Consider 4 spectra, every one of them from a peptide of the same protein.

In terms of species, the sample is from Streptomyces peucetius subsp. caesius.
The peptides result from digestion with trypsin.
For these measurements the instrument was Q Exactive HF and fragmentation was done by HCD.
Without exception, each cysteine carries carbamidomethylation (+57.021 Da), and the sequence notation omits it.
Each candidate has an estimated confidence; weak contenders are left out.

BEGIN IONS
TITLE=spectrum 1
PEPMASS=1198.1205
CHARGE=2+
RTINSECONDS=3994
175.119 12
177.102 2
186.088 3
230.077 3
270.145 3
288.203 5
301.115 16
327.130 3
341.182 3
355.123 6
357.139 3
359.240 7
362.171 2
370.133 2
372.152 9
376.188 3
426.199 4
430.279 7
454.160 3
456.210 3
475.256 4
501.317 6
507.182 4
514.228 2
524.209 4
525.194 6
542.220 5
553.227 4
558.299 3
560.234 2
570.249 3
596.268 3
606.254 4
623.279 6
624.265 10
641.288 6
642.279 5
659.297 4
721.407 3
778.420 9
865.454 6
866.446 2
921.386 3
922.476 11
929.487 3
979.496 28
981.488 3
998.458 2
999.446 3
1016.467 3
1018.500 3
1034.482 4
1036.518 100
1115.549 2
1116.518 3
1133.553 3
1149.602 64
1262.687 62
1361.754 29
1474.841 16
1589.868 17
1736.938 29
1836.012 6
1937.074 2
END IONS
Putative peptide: ANDASTVFDLVILGGGSGGYAAALR (high, 99%)
What each peak is: 175.119 [y1]; 186.088 [b2]; 230.077 [int. ND]; 288.203 [y2]; 301.115 [b3]; 355.123 [b4-NH3]; 359.240 [y3]; 362.171 [int. VFD]; 372.152 [b4]; 376.188 [int. FDL]; 430.279 [y4]; 475.256 [int. VFDL]; 501.317 [y5]; 542.220 [b6-H2O]; 560.234 [b6]; 641.288 [b7-H2O]; 642.279 [b7-NH3]; 659.297 [b7]; 721.407 [y7]; 778.420 [y8]; 865.454 [y9]; 922.476 [y10]; 979.496 [y11]; 1016.467 [b10-H2O]; 1018.500 [y12-H2O]; 1034.482 [b10]; 1036.518 [y12]; 1115.549 [b11-H2O]; 1116.518 [b11-NH3]; 1133.553 [b11]; 1149.602 [y13]; 1262.687 [y14]; 1361.754 [y15]; 1474.841 [y16]; 1589.868 [y17]; 1736.938 [y18]; 1836.012 [y19]

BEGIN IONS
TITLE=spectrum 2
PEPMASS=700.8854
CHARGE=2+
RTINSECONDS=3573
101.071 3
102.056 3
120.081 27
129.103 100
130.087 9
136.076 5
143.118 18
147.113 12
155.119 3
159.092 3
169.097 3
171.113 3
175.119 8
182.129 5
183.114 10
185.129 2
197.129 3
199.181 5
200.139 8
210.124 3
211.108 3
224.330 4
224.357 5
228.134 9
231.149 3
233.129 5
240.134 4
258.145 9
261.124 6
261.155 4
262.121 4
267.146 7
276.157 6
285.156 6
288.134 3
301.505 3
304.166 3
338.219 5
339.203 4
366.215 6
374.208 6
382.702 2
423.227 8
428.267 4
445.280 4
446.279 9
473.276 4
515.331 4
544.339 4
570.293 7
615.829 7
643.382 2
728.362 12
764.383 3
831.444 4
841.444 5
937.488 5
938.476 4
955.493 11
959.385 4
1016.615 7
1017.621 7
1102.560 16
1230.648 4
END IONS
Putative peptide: GIKFNLGTFFEK (high, 99%)
What each peak is: 102.056 [immonium E]; 120.081 [immonium F]; 129.103 [y1-H2O]; 130.087 [y1-NH3]; 143.118 [a2]; 147.113 [y1]; 171.113 [b2]; 258.145 [y2-H2O]; 276.157 [y2]; 285.156 [int. NLG]; 423.227 [y3]; 428.267 [b4-H2O]; 446.279 [b4]; 570.293 [y4]; 615.829 [y10 2+]; 728.362 [y6]; 841.444 [y7]; 937.488 [y8-H2O]; 938.476 [y8-NH3]; 955.493 [y8]; 1102.560 [y9]; 1230.648 [y10]

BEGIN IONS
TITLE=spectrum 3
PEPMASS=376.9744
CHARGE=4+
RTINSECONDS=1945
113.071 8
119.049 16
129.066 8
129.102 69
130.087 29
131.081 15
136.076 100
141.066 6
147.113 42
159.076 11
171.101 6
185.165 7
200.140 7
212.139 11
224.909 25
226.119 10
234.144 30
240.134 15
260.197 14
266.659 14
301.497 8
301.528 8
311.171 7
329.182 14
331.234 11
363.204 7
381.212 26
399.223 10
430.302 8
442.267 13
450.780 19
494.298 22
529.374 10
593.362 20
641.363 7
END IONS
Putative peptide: AKEIYGADKVVALK (high, 99%)
What each peak is: 129.066 [int. GA]; 129.102 [y1-H2O]; 130.087 [y1-NH3]; 136.076 [immonium Y]; 147.113 [y1]; 200.140 [b2]; 260.197 [y2]; 311.171 [b3-H2O]; 329.182 [b3]; 331.234 [y3]; 430.302 [y4]; 442.267 [b4]; 450.780 [y9 2+]; 529.374 [y5]

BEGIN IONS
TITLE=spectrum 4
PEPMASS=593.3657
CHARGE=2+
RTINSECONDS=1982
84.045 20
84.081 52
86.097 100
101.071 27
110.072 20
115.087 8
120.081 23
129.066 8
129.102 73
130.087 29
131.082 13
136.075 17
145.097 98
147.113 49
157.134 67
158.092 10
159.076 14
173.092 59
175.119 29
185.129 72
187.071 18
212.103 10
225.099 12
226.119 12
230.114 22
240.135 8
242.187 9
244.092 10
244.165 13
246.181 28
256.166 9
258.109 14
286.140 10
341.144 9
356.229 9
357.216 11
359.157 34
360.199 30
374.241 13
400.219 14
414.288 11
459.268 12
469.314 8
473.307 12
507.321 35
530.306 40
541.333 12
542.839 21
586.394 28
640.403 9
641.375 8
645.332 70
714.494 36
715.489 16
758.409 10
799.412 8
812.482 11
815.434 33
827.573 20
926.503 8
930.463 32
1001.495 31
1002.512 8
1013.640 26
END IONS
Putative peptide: TAGEIKLVQVK (high, 99%)
What each peak is: 84.045 [immonium E-H2O]; 84.081 [immonium K-NH3]; 86.097 [immonium L/I]; 101.071 [immonium Q]; 129.066 [int. AG]; 129.102 [y1-H2O]; 130.087 [y1-NH3]; 145.097 [a2]; 147.113 [y1]; 159.076 [int. GE-CO]; 173.092 [b2]; 187.071 [int. GE]; 212.103 [b3-H2O]; 230.114 [b3]; 242.187 [int. IK]; 246.181 [y2]; 258.109 [int. AGE]; 341.144 [b4-H2O]; 356.229 [y3-H2O]; 357.216 [b7 2+]; 359.157 [b4]; 374.241 [y3]; 414.288 [y7 2+]; 469.314 [int. KLVQ]; 473.307 [y4]; 507.321 [y9 2+]; 542.839 [y10 2+]; 586.394 [y5]; 714.494 [y6]; 812.482 [b8]; 827.573 [y7]; 1013.640 [y9]
Probable second peptide in the scan: LAADGIDAVGAGR/2 at m/z 593.32, with 175.119 [y1]; 185.129 [b2]; 256.166 [b3]; 360.199 [y4]; 459.268 [y5]; 530.306 [y6]; 645.332 [y7]; 815.434 [y9]; 930.463 [y10]

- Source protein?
  Dihydrolipoyl dehydrogenase (lpdA, A0ABY6I409).

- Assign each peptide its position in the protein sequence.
  ANDASTVFDLVILGGGSGGYAAALR (2-26), GIKFNLGTFFEK (227-238), AKEIYGADKVVALK (361-374), TAGEIKLVQVK (388-398).

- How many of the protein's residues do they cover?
  Coverage = 62/462 residues = 13%.